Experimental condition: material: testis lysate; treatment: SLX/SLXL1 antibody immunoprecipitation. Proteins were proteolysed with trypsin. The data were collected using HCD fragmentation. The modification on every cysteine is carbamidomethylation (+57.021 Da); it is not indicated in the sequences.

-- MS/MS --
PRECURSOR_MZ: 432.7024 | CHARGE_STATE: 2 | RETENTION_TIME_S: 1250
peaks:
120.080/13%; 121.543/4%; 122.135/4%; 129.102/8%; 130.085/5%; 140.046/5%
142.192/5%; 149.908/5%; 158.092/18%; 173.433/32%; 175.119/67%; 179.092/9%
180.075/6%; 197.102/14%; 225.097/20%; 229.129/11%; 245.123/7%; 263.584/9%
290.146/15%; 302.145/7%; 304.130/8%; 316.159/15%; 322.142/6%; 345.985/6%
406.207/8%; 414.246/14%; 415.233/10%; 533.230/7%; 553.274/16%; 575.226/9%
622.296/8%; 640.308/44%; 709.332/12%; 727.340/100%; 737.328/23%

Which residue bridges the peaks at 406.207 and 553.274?
The gap amounts to 147.067; the matching residue is phenylalanine (F) at residue mass 147.068.

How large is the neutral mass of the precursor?
A neutral mass of 863.390 Da follows from (m/z − 1.00728) × 2.

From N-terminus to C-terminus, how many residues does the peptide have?
A total of 8 residues.

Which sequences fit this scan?
HSSFSGSR (confidence 99%)

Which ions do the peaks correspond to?
y1 +R = 175.119; y4 +SGS = 406.207; y5 +F = 553.274; y6 +S = 640.308; y7 +S = 727.340; b2 +HS = 225.097; y1-NH3 = 158.092; y2-NH3 = 245.123; y3-NH3 = 302.145; y6-H2O = 622.296; y7-H2O = 709.332; a2 = 197.102; int SSF-H2O = 304.130; int SSF = 322.142; immonium F = 120.080

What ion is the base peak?
m/z: 727.340 | Ion: y7 | Description: the last 7 residues (SSFSGSR), charge 1+